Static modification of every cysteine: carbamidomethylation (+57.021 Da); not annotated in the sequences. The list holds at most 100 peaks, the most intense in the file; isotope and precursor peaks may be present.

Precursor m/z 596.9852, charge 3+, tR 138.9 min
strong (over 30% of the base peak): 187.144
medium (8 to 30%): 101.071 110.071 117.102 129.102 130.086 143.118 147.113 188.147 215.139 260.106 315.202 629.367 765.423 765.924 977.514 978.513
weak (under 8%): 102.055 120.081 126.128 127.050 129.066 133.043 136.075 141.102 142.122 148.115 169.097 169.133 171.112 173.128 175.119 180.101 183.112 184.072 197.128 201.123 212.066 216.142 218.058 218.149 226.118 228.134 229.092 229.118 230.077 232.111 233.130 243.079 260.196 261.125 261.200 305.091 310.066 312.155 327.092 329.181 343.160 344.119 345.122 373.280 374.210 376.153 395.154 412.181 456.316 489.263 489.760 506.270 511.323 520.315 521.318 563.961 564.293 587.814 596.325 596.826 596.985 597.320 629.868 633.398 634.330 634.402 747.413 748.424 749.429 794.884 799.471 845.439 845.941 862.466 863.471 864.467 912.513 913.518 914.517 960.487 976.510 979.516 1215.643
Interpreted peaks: 147.11 [y1 +K], 218.15 [y2 +A], 315.20 [y3 +P], 511.32 [y5 +PV], 629.37 [y12^2+], 765.42 [y15^2+ +GSQ], 845.44 [y16^2+ +C], 563.96 [y16^3+], 260.11 [b2 +VC], 129.10 [y1-H2O], 130.09 [y1-NH3], 201.12 [y2-NH3], 232.11 [a2], 596.99 [prec^3+], 305.09 [internal CGS], 506.27 [internal PTGHL], 634.33 [internal PTGHLQ], 101.07 [immonium Q], 110.07 [immonium H], 133.04 [immonium C(cam)], 148.12 [y1 13C], 564.29 [y16^3+ 13C], 597.32 [prec^3+ 13C], 629.87 [y12^2+ 13C], 765.92 [y15^2+ 13C], 845.94 [y16^2+ 13C]
ID: VCGSQPTGHLQIPVPAK - fairly high
Mods: only the fixed ones
Formula: C78H129N23O23S
Explained intensity: 34%
Bond coverage: 7 of 16
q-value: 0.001
Protein's organism: Brugia malayi
Order not fixed by the main ion series: G3-Q5, P6-I12, P13-V14
Probable second peptide in the scan: TLNNDIM(+15.99)LIK [z=2] - 215.14 [b2], 260.20 [y2], 329.18 [b3], 373.28 [y3], 520.32 [y4], 633.40 [y5], 748.42 [y6], 862.47 [y7], 976.51 [y8]

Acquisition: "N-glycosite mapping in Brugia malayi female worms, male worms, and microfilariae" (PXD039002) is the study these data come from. Taxonomy: Brugia malayi. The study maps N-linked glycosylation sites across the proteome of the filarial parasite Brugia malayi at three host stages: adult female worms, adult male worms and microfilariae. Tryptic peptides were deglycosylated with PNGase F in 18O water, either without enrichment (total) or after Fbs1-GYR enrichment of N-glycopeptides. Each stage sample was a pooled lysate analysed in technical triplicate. Experimental condition: material: whole worms; time: adult male; treatment: PNGase F deglycosylation in 18O water; extract: total tryptic peptides (no enrichment). Digestion was done with trypsin. The data come from Q Exactive.